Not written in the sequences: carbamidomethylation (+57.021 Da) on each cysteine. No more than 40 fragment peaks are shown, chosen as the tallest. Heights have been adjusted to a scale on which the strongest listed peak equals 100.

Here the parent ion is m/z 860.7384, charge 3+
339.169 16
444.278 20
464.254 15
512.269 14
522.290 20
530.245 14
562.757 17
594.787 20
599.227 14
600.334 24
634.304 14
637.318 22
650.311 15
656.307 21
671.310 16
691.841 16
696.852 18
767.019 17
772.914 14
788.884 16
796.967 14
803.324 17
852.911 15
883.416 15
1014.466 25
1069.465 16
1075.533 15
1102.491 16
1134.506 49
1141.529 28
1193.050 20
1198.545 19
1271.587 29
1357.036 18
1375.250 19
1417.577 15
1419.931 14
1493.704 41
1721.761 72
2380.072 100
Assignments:
522.29 y4
637.32 y5 +D
1198.55 y10
656.31 y11^2 +I
2380.07 y21
1141.53 b11
691.84 b13^2 +QI
562.76 b11-17^2
1493.70 b14-18
Ranked matches:
1. TVLSANAEHM(+15.99)AQIEGLM(+15.99)DDIDFK (0.90)
Modified residues: oxidation on M10 and oxidation on M17 | Elemental formula: C109H174N28O40S2 | Mass error: +1.9 ppm | Matched intensity: 32% | Backbone bonds with an ion: 6 of 22 | Order not shown by the fragments: T1-V2, L3-A11, E14-D18, I20-K23

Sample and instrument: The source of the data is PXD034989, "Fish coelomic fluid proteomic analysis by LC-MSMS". Protein cleavage by trypsin. Note that the instrument was timsTOF Pro.